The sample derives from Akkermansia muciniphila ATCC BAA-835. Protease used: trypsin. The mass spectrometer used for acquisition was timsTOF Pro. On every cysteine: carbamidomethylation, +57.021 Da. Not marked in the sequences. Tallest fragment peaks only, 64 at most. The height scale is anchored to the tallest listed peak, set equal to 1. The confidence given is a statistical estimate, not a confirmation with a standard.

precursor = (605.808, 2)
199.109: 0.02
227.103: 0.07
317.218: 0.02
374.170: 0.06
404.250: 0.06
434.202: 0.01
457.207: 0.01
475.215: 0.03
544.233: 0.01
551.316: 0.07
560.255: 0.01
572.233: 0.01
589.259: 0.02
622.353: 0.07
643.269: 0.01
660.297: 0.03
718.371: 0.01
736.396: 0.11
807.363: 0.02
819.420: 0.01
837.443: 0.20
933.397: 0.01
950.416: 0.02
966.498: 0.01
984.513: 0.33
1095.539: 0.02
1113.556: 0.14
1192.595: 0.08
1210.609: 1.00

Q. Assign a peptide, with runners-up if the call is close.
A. PEFTNAFSGLK (99%)

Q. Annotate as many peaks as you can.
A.
| m/z | ion |
|---|---|
| 317.22 | y3 |
| 404.25 | y4 |
| 551.32 | y5 |
| 622.35 | y6 |
| 736.40 | y7 |
| 837.44 | y8 |
| 984.51 | y9 |
| 1113.56 | y10 |
| 227.10 | b2 |
| 374.17 | b3 |
| 475.22 | b4 |
| 589.26 | b5 |
| 660.30 | b6 |
| 807.36 | b7 |
| 966.50 | y9-H2O |
| 1095.54 | y10-H2O |
| 457.21 | b4-H2O |
| 572.23 | b5-NH3 |
| 643.27 | b6-NH3 |
| 199.11 | a2 |
| 1210.61 | precursor |
| 434.20 | FTNA internal |

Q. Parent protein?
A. Rubrerythrin diiron-binding domain-containing protein (Amuc_2056, B2UP95), residues 11 to 21; it is shared, with other genes numbering 1.

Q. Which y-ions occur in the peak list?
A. y3, y4, y5, y6, y7, y8, y9 and y10.

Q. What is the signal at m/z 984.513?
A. m/z 984.513, ion y9, the last 9 residues (FTNAFSGLK), charge 1+.